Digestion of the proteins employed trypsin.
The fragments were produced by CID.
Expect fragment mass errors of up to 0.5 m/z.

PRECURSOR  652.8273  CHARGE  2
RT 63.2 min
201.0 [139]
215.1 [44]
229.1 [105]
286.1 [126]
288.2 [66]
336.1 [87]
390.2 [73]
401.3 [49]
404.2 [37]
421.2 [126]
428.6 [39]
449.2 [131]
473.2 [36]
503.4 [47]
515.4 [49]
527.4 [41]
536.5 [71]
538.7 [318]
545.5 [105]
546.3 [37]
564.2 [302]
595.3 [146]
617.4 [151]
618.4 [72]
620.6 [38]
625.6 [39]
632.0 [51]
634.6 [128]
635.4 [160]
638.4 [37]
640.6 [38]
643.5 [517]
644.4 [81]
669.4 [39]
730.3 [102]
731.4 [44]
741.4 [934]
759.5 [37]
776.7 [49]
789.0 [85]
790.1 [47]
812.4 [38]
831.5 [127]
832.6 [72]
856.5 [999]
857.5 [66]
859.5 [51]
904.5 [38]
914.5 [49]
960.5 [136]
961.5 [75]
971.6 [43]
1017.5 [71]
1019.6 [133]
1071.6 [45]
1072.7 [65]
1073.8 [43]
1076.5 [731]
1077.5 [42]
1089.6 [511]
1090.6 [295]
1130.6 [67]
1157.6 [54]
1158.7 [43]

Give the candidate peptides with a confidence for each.
DIGYDPENLIR (confidence 99%)

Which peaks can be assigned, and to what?
a2 at 201.0, b2 at 229.1, b3 at 286.1, y2 at 288.2, y3 at 401.3, a4 at 421.2, b4 at 449.2, y4 at 515.4, y9++ at 538.7, b5 at 564.2, y10++ at 595.3, precursor-H2O++ at 643.5, y6 at 741.4, y7 at 856.5, y7 isotope at 857.5, b8 at 904.5, b9 at 1017.5, y8 at 1019.6, y9 at 1076.5, y9 isotope at 1077.5, b10 at 1130.6

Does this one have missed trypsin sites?
It has none.